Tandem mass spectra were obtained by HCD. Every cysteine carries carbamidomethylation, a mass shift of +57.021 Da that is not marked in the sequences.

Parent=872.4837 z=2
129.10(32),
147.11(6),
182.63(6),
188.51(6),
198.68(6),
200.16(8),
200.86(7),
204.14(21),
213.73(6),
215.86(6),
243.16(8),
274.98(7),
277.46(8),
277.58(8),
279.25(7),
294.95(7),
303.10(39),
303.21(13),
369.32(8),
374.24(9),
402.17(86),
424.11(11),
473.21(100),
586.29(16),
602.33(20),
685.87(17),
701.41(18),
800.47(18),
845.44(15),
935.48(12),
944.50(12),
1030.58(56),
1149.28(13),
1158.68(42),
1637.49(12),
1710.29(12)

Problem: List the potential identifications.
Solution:
  (ac)-MEVAIKMVVVGNGAVGK: 0.99

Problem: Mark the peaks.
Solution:
129.10  y1-H2O
147.11  y1
204.14  y2
303.10  b2
303.21  y3
374.24  y4
402.17  b3
473.21  b4
586.29  b5
602.33  y7
685.87  b13++
701.41  y8
800.47  y9
845.44  b7
944.50  b8
1030.58  y11
1158.68  y12

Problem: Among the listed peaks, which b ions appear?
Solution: b2, b3, b4, b5, b7, b8 and b13.

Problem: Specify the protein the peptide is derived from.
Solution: Ras-related protein Rab-23 (RAB23, Q9ULC3), residues 6 to 22.